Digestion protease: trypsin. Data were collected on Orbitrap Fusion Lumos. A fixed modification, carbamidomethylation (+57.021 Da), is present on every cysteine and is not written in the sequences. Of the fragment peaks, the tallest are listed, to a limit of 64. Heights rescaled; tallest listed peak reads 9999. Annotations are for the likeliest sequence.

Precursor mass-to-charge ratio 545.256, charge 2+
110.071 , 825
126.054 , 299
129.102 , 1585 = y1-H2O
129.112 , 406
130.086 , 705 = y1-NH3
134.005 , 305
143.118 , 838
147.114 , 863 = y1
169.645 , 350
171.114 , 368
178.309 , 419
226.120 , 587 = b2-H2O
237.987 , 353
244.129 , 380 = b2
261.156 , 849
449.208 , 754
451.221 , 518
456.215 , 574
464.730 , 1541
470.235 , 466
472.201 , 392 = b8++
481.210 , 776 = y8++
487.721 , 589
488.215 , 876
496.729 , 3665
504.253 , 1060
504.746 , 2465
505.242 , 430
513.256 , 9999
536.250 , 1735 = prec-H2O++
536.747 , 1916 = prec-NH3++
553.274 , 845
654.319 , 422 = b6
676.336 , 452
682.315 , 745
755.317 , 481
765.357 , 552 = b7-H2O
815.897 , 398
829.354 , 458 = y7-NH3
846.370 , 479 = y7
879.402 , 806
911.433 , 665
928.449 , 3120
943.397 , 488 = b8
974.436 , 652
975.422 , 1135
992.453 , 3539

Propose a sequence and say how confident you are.
KDQNPAECK, probability 0.95

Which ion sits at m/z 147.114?
At m/z 147.114 the ion is y1, which denotes the last residue (K), charge 1+.

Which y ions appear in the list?
y1, y7 and y8.